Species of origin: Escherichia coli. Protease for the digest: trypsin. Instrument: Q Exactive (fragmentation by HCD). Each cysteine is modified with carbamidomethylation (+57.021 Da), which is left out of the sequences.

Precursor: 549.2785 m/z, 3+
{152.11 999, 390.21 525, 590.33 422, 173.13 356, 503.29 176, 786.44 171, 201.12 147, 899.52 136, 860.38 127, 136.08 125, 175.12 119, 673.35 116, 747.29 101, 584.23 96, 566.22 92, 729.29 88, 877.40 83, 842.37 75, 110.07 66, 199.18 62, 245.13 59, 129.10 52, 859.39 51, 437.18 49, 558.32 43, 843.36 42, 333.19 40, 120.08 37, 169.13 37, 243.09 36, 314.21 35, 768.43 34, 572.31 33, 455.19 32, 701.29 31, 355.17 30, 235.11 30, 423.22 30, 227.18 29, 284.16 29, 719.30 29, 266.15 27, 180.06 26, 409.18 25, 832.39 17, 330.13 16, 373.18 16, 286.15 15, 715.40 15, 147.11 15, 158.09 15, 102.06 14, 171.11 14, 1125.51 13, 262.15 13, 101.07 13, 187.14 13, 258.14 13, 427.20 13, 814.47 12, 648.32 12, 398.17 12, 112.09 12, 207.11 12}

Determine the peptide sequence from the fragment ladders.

For the precursor at m/z 549.2785 in charge state 3+, the neutral mass is 1644.814 Da.

The y ions, taken from the C-terminus, build up from water plus a proton (19.018):
y1 175.12: +156.10 = R
y2 262.15: +87.03 = S
y3 333.19: +71.04 = A
y4 390.21: +57.02 = G
y5 503.29: +113.08 = L/I
y6 590.33: +87.04 = S
y? 786.44: +196.11 = a gap that could be P + V
y? 899.52: +113.08 = L/I
What remains between the final y ion and the whole peptide (MH+)? 746.30 = a gap of unknown composition

Reading from the N-terminal end, the b series starts at a proton (1.007):
b? 455.19: +454.18 = a gap of unknown composition
b? 584.23: +129.04 = E
b? 747.29: +163.06 = Y
b? 860.38: +113.09 = L/I

Combined: {454.18}EYL{196.11}SLGASR. These steps give only the mass of each gap. Leu and Ile weigh the same, so both are written L.

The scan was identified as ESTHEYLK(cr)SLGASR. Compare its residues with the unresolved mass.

454.18 Da is ESTH, whose residues add up to 454.181.
196.11 Da is K(cr), whose residues add up to 196.121.
The whole peptide comes to 1644.811 Da, against 1644.814 measured.

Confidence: high, 99%
Ions assigned:
* 102.06 = a1
* 110.07 = Imm-H
* 112.09 = Imm-R-NH3
* 136.08 = Imm-Y
* 158.09 = y1-NH3
* 171.11 = LG internal
* 173.13 = SL-CO internal
* 175.12 = y1
* 201.12 = SL internal
* 245.13 = y2-NH3
* 258.14 = SLG internal
* 262.15 = y2
* 266.15 = K(cr)S-H2O internal
* 284.16 = K(cr)S internal
* 333.19 = y3
* 373.18 = y4-NH3
* 390.21 = y4
* 427.20 = a4
* 437.18 = b4-H2O
* 455.19 = b4
* 503.29 = y5
* 566.22 = b5-H2O
* 572.31 = y6-H2O
* 584.23 = b5
* 590.33 = y6
* 648.32 = b11-H2O++
* 719.30 = a6
* 729.29 = b6-H2O
* 747.29 = b6
* 768.43 = y7-H2O
* 786.44 = y7
* 832.39 = a7
* 842.37 = b7-H2O
* 860.38 = b7
* 899.52 = y8
* 1125.51 = b9-H2O